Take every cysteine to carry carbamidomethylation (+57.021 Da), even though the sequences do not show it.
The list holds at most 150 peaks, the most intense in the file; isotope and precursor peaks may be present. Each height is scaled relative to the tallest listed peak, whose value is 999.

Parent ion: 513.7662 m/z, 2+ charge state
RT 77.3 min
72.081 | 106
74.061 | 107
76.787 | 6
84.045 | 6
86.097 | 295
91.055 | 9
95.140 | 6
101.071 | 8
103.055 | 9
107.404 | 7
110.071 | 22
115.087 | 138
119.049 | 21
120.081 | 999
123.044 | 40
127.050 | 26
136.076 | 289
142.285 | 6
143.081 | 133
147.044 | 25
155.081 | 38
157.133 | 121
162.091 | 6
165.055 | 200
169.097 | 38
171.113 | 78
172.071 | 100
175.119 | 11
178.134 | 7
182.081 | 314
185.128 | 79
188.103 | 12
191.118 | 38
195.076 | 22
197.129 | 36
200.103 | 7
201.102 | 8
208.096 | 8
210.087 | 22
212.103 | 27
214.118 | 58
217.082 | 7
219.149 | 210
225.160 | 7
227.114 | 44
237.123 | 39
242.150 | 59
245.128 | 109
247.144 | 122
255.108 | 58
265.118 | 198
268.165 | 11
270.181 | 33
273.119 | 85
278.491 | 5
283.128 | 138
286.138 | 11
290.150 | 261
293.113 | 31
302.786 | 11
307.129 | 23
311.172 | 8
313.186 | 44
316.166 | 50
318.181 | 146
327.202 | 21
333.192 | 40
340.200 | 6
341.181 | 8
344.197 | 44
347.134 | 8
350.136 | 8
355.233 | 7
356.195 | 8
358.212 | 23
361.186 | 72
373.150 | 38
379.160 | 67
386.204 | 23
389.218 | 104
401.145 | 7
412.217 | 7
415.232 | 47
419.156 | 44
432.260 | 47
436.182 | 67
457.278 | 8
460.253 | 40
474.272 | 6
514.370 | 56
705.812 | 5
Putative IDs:
1. AAFVAIGNTY | 0.99
Modified residues: none; Share of listed intensity explained: 73%; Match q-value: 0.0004; Protein match: Small ribosomal subunit protein uS5 (RPS2, P25443); Organism: Saccharomyces cerevisiae; Observed mass: 1025.518 Da; Stretches of unproven order: I6-N8
Peak identities: y1+ 182.081, y2+ 283.128, b2+ 143.081, b3+ 290.150, b4+ 389.218, b5+ 460.253, y2-H2O+ 265.118, y3-H2O+ 379.160, y4-H2O+ 436.182, a2+ 115.087, a5+ 432.260, internal-AI-CO 157.133, internal-VA 171.113, internal-GN 172.071, internal-AI 185.128, internal-FV-CO 219.149, internal-AIG 242.150, internal-FV 247.144, internal-GNT-H2O 255.108, internal-GNT 273.119, internal-AFV 318.181, internal-AIGN 356.195, internal-IGNT 386.204, Imm-V 72.081, Imm-T 74.061, Imm-L/I 86.097, Imm-F 120.081, Imm-Y 136.076

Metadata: The sample originates from Saccharomyces cerevisiae. Sample conditions: medium: YPD. Digestion protease: trypsin. Acquisition was done on Q Exactive HF.